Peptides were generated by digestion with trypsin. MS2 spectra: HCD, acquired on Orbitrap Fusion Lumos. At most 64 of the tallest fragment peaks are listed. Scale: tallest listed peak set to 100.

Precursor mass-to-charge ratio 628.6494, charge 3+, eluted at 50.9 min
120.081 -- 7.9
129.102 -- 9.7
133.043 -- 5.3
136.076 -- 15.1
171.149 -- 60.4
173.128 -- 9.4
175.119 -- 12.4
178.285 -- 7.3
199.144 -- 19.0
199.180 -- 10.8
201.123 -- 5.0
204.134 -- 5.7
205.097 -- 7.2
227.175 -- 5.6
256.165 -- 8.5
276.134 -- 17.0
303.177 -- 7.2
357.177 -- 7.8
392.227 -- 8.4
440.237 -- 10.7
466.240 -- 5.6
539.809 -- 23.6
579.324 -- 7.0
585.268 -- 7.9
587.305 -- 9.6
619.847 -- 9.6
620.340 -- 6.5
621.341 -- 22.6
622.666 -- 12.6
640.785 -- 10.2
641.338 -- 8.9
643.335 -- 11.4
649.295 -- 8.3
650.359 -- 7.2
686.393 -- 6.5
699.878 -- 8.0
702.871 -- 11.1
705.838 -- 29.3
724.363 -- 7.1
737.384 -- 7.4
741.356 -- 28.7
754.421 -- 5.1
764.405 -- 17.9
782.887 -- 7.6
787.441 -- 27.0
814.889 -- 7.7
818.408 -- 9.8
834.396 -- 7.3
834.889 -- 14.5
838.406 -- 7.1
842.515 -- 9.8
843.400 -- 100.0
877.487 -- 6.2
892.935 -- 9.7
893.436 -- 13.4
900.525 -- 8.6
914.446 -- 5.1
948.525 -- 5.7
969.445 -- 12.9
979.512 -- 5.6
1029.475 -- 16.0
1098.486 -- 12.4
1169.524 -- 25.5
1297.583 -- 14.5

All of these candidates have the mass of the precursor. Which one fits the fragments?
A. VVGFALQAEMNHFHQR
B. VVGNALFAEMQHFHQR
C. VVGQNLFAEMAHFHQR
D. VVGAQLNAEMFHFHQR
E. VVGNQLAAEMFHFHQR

A

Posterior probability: 99%
Labelled peaks:
* 843.40 = y14++
* 171.15 = a2
* 705.84 = y11++
* 741.36 = y12++
* 1169.52 = y9
* 199.14 = b2
* 276.13 = int GFA
* 1297.58 = y10
* 834.89 = y14-NH3++
* 893.44 = y15++ M+1
* 969.45 = y7
* 1098.49 = y8
* 175.12 = y1
* 440.24 = y3
* 640.79 = y10-NH3++
* 892.94 = y15++
* 587.31 = y4
* 256.17 = b3
* 649.30 = y10++
* 585.27 = y9++
* 120.08 = immonium F
* 814.89 = y13++
* 834.40 = y14-H2O++
* 205.10 = int GF
* 303.18 = y2
* 724.36 = y5
* 838.41 = y6